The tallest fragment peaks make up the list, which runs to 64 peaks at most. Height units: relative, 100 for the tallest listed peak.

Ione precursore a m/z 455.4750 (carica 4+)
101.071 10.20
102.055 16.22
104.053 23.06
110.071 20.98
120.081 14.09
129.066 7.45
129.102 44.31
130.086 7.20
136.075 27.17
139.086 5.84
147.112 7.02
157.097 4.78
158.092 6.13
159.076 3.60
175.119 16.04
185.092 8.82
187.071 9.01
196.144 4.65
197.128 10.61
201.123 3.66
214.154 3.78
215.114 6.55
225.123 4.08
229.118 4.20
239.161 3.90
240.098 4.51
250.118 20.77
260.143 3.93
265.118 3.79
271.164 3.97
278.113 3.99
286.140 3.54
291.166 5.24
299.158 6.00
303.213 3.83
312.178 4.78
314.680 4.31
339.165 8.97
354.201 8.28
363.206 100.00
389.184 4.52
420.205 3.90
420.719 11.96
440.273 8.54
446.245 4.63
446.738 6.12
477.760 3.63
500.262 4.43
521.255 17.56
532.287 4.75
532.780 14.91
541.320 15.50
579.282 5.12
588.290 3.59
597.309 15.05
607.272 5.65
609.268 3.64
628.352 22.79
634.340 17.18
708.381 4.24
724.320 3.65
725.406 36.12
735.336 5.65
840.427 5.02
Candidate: MKEYGEQIDPSTHRK (0.99)
Molecular formula: C77H123N23O26S; Monoisotopic mass: 1817.8730 Da; Error: -1.2 ppm; Backbone bonds with an ion: 10 of 14; Neutral mass: 1817.871 Da; Order not fixed by the main ion series: M1-K2, Y4-G5, E6-I8
Fragment assignments:
  101.071 Q immonium
  102.055 E immonium
  104.053 M immonium
  110.071 H immonium
  129.102 y1-H2O
  130.086 y1-NH3
  136.075 Y immonium
  147.112 y1
  157.097 internal PS-CO
  159.076 internal GE-CO
  185.092 internal PS
  187.071 internal GE
  201.123 internal ID-CO
  229.118 internal ID
  260.143 b2
  271.164 y4++
  286.140 internal PST
  303.213 y2
  314.680 y5++
  354.201 y6-H2O++
  363.206 y6++
  389.184 b3
  420.719 y7++
  440.273 y3
  532.287 y9-H2O++
  532.780 y9-NH3++
  541.320 y4
  609.268 b5
  628.352 y5
  708.381 y6-NH3
  725.406 y6
  840.427 y7

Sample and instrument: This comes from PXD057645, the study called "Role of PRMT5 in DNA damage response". In terms of species, the sample is from Homo sapiens. Recorded for this sample: treatment: untreated. Proteolysis: trypsin. Mass spectrometer: Orbitrap Exploris 240. Fragmentation method: HCD.